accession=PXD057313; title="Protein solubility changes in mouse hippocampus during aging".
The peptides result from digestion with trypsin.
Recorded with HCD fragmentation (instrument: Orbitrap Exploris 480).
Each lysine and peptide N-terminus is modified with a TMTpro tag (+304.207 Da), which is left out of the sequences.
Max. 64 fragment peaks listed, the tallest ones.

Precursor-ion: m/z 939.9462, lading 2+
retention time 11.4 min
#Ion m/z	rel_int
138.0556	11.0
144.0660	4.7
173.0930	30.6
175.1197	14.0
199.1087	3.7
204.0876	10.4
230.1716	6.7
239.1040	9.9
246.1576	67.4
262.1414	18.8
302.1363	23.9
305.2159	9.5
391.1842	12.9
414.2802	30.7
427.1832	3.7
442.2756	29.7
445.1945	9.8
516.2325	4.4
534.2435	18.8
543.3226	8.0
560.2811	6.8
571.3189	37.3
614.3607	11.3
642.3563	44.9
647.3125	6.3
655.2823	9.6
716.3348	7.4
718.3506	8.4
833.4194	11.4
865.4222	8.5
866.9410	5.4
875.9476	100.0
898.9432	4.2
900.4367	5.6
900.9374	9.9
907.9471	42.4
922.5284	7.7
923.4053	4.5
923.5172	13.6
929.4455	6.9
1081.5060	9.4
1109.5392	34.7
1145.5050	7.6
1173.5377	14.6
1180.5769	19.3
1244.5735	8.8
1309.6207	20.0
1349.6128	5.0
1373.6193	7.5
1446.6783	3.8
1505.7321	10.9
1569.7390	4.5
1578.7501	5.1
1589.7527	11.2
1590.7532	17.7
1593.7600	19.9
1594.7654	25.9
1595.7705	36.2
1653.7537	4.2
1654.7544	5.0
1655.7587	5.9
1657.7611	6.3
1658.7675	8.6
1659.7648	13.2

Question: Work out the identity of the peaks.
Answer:
175.1197  y1
246.1576  y2
305.2159  intact tag
414.2802  a1
442.2756  b1
543.3226  a2
560.2811  y5
571.3189  b2
614.3607  a3
642.3563  b3
647.3125  y6
718.3506  y7
907.9471  prec-CH4SO²⁺
929.4455  y9-CH4SO
1173.5377  y11-CH4SO
1244.5735  y12-CH4SO
1373.6193  b10-NH3
1569.7390  b12-CH4SO

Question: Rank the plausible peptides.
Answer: HEAPM[Oxidation]QM[Oxidation]ASAQDAR [99%]

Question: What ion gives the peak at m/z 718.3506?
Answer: m/z 718.3506 corresponds to y7, i.e. the last 7 residues (ASAQDAR), charge 1+.